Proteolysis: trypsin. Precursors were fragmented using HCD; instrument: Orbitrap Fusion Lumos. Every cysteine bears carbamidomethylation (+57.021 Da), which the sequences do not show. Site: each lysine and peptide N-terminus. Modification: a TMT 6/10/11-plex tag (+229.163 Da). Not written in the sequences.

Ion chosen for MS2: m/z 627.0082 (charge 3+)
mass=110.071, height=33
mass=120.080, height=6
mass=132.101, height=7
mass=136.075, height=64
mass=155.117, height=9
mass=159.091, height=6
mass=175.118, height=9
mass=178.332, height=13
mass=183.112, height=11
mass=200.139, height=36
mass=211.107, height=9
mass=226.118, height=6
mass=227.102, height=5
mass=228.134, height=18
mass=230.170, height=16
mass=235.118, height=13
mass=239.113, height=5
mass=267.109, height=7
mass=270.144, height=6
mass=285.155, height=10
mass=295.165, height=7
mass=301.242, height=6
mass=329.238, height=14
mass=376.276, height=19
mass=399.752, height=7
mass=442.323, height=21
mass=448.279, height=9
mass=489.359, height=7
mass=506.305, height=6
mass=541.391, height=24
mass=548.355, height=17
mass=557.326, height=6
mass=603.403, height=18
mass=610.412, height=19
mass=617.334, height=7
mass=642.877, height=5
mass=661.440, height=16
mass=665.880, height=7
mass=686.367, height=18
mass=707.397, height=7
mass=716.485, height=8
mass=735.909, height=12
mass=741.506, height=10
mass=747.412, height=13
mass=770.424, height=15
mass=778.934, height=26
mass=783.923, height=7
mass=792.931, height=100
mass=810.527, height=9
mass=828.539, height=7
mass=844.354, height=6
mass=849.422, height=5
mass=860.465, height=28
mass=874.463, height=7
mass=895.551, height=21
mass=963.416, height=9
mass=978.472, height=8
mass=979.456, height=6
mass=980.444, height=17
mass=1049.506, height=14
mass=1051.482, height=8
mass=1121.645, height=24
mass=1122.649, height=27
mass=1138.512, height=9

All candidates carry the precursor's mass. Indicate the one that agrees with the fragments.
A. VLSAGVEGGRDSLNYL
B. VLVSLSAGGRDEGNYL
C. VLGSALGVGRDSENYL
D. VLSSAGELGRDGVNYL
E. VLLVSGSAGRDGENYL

B

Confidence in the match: 0.99
Ions assigned:
y1 +L	132.101
y2 +Y	295.165
y9	980.444
y10 +A	1051.482
y11 +S	1138.512
b1 +V	329.238
b2 +L	442.323
b3 +V	541.391
b5 +SL	741.506
b6 +S	828.539
b11(2+)	642.877
b12(2+) +E	707.397
b13(2+) +G	735.909
b14(2+) +N	792.931
b15(2+) +Y	874.463
y9-17	963.416
b4-18	610.412
b6-18	810.527
b14-18(2+)	783.923
a1	301.242
immonium Y	136.075
tag ion	230.170